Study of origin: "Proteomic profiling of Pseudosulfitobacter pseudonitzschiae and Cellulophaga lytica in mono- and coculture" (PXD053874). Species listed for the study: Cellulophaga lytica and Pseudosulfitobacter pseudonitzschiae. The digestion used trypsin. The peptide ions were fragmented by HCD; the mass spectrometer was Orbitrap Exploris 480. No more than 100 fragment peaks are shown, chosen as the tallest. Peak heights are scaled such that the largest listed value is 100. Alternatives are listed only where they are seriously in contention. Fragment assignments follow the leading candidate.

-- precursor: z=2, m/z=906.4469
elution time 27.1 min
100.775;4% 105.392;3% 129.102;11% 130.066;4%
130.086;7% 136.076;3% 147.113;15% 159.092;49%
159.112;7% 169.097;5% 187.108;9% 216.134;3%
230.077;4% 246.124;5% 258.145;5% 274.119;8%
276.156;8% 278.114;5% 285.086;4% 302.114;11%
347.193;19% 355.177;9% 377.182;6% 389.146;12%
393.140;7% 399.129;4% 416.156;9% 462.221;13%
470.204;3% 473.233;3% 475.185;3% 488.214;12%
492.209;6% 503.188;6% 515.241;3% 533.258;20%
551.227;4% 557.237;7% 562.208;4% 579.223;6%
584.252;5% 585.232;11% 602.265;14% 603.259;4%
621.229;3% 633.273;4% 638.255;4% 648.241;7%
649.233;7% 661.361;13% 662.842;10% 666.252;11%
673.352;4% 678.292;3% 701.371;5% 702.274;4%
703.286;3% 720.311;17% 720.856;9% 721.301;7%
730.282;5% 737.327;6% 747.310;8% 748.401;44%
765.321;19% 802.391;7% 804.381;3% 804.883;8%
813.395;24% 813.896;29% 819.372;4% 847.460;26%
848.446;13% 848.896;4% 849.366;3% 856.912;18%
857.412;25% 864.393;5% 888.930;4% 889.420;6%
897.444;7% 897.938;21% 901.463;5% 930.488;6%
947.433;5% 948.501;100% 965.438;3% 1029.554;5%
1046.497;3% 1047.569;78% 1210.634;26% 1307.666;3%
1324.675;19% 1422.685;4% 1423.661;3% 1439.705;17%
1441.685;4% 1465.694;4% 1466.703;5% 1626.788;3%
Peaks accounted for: 147.113 = y1, 276.156 = y2, 347.193 = y3, 462.221 = y4, 533.258 = y5, 847.460 = y8, 948.501 = y9, 1047.569 = y10, 1210.634 = y11, 1324.675 = y12, 662.842 = y12++, 1439.705 = y13, 813.395 = y14++, 856.912 = y15++, 187.108 = b2, 488.214 = b4, 765.321 = b6, 864.393 = b7, 965.438 = b8, 1465.694 = b13, 129.102 = y1-H2O, 130.086 = y1-NH3, 258.145 = y2-H2O, 930.488 = y9-H2O, 1029.554 = y10-H2O, 1422.685 = y13-NH3, 804.883 = y14-NH3++, 169.097 = b2-H2O, 355.177 = b3-H2O, 470.204 = b4-H2O, 584.252 = b5-H2O, 585.232 = b5-NH3, 747.310 = b6-H2O, 947.433 = b8-H2O, 1046.497 = b9-H2O, 159.112 = a2, 737.327 = a6, 897.444 = precursor-H2O++, 897.938 = precursor-NH3++, 216.134 = SK internal, 230.077 = DN internal, 246.124 = SW-CO internal, 274.119 = SW internal, 278.114 = NY internal, 302.114 = WD internal, 377.182 = NYV internal, 389.146 = SWD internal, 393.140 = DNY internal, 416.156 = WDN internal, 492.209 = DNYV internal, 503.188 = SWDN internal, 579.223 = WDNY internal, 136.076 = immonium Y, 159.092 = immonium W, 813.896 = y14++ isotope, 857.412 = y15++ isotope, 1466.703 = b13 isotope
ID: VSWDNYVTVSKADAEK [0.99]
Mods: none; Elemental formula: C80H122N20O28; Precursor mass error: +3.0 ppm; Bond coverage: 13 of 15; Protein: 4Fe-4S ferredoxin iron-sulfur binding domain-containing protein (Celly_1857, F0RCI3); Position in protein: 604-619; Order taken from the database: V9-K11